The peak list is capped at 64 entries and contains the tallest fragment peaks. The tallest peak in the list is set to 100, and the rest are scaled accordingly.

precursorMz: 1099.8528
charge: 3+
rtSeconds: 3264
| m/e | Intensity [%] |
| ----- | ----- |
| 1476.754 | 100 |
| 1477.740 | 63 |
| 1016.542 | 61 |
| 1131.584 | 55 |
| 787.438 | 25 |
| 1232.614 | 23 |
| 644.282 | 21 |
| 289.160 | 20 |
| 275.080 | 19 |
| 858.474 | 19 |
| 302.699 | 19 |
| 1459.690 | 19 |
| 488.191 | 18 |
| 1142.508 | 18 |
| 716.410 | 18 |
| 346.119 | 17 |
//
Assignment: NC(cam)AAAGVPTTQTFNGTTEPFTN(deam)GTAASIAGVNR
Confidence in the match: 90%
Close rivals: none
Elemental formula: C138H217N41O51S; Mass error: -0.1 ppm; Share of listed intensity explained: 81%; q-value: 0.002; Neutral mass: 3296.537 Da
Marked peaks: 275.080 b2 | 289.160 y2 | 346.119 b3 | 488.191 b5 | 644.282 b7 | 716.410 y7 | 787.438 y8 | 858.474 y9 | 1016.542 y11 | 1131.584 y12 | 1232.614 y13 | 1459.690 y15-17 | 1476.754 y15

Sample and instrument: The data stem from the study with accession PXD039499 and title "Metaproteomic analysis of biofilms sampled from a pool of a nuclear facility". Sample details: organism: biofilm bacterial community (Sphingomonas, Caulobacter, Acidovorax); material: biofilm scraped from pool wall; setting: storage pool for radioactive materials in a nuclear facility. The protein sample was treated with trypsin for digestion. Instrument used: Q Exactive HF.